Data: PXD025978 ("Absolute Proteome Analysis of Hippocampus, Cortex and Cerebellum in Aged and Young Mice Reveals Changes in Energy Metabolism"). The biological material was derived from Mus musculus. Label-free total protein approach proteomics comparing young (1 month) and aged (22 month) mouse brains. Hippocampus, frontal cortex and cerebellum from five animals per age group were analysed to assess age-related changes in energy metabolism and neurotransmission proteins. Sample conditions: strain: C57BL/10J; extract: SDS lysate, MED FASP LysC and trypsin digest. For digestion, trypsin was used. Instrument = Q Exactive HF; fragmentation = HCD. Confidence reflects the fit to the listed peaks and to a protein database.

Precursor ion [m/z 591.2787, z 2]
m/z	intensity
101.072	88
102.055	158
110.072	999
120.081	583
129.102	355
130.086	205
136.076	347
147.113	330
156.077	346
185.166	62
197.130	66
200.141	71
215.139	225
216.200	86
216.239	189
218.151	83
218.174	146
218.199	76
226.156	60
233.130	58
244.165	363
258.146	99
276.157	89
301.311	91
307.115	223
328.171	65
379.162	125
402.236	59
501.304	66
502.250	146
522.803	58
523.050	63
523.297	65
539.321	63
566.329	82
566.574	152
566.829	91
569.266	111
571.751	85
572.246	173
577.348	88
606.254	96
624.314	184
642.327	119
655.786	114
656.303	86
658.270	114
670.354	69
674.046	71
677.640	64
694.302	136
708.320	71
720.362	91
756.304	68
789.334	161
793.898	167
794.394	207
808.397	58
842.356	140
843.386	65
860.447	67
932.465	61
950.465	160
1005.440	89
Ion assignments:
Imm-F	120.08
y1-H2O	129.10
y1	147.11
y1-NH3	130.09
Imm-E	102.06
y4	502.25
y2-H2O	258.15
y2	276.16
y8	860.45
Peptide call: ACFGTSLPEEK
Match confidence: 0.90
Calculated monoisotopic mass: 1180.5434 Da; Bond coverage: 4 of 10; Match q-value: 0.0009; From protein: Succinate dehydrogenase assembly factor 3, mitochondrial (Sdhaf3, Q8BQU3); Position in protein: 79-89; Measured neutral mass: 1180.543 Da